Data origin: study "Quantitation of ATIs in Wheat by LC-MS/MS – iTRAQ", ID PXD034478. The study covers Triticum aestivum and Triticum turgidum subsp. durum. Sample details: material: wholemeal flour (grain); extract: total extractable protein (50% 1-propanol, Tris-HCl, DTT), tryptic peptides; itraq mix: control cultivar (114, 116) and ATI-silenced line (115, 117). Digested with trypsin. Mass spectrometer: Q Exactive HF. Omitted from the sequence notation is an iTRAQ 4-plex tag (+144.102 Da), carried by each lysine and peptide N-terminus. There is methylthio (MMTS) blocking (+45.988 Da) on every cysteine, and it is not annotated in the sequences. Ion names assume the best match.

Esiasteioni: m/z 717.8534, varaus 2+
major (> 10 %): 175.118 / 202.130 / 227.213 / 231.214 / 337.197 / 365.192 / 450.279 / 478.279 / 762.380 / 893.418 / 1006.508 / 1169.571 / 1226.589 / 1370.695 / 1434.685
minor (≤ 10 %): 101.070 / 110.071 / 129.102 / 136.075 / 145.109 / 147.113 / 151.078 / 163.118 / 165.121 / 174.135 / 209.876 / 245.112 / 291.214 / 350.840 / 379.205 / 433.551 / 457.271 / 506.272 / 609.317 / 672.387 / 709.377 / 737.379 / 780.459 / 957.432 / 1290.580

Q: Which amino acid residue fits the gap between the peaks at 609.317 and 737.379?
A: The gap equals 128.062 and corresponds to glutamine (Q), which has a residue mass of 128.059.

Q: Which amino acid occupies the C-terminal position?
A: Arginine, symbol R.

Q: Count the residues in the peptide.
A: Peptide length = 10 residues.

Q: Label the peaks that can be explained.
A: y1 = 175.118 | y7 = 957.432 | b1 = 202.130 | b2 = 365.192 | b3 = 478.279 | b4 = 609.317 | b5 = 737.379 | y4-CH4SO = 506.272 | y8-CH4SO = 1006.508 | y9-CH4SO = 1169.571 | a1 = 174.135 | a2 = 337.197 | a3 = 450.279 | a5 = 709.377 | Imm-Q = 101.070 | Imm-Y = 136.075 | cleaved tag = 145.109

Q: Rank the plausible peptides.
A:
  GYIMQQTM(+15.99)FR, 99%

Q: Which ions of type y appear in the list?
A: y1 and y7.

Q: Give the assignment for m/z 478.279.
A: m/z 478.279: b3, the first 3 residues (GYI), charge 1+.